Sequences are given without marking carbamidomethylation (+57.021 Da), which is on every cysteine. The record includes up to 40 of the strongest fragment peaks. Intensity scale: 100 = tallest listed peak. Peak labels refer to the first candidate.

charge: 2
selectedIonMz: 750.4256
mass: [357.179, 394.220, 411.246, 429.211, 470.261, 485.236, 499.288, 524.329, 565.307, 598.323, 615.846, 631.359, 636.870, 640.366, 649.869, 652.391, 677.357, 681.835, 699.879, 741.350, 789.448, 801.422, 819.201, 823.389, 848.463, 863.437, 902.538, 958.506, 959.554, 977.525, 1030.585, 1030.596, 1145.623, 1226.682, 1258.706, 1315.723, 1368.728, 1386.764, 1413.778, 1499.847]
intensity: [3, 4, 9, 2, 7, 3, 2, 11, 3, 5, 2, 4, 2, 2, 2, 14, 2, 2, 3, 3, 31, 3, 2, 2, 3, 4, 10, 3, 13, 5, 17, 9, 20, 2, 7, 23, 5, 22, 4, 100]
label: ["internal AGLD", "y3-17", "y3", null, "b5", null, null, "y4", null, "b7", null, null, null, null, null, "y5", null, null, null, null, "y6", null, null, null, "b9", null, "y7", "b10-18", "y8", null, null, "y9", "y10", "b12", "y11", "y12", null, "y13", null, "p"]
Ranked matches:
* LAGLDAGLHQLHVR (confident, 99%)
Mods: none
Formula: C66H110N22O18
Theoretical neutral mass: 1498.8368 Da
Explained intensity: 79%
Backbone bonds with an ion: 12 of 13
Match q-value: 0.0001
Taxon: Homo sapiens

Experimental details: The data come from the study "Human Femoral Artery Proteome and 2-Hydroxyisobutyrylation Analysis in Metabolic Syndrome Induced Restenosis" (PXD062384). organism=Homo sapiens. Digestion: trypsin. Instrument: timsTOF Pro. Note that fragments of known charge are reported as if singly charged.